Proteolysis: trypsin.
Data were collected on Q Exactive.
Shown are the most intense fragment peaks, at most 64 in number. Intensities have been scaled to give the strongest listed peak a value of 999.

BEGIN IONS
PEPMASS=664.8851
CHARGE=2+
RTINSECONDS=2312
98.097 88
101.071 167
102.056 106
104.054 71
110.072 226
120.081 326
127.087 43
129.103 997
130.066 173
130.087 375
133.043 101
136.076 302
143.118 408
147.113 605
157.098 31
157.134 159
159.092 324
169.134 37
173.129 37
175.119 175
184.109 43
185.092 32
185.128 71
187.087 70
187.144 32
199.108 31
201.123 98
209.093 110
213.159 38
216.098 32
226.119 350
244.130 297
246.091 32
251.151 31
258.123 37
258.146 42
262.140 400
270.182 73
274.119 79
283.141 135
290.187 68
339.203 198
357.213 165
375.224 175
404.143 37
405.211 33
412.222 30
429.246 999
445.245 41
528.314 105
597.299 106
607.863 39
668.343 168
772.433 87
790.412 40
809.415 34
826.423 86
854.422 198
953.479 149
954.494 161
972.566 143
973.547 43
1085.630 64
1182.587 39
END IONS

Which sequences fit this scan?
DKLSLMLVPGQK
Confidence: 99%

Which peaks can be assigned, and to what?
* 101.071 = immonium Q
* 104.054 = immonium M
* 129.103 = y1-H2O
* 130.087 = y1-NH3
* 147.113 = y1
* 226.119 = b2-H2O
* 244.130 = b2
* 258.146 = y2-NH3
* 283.141 = int. PGQ
* 339.203 = b3-H2O
* 357.213 = b3
* 412.222 = y4-NH3
* 429.246 = y4
* 445.245 = int. LSLM
* 528.314 = y5
* 772.433 = y7
* 972.566 = y9
* 1085.630 = y10

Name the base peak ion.
The identity of the m/z 429.246 peak is y4: the last 4 residues (PGQK), charge 1+.

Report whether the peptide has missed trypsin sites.
Uncut after K2; total 1.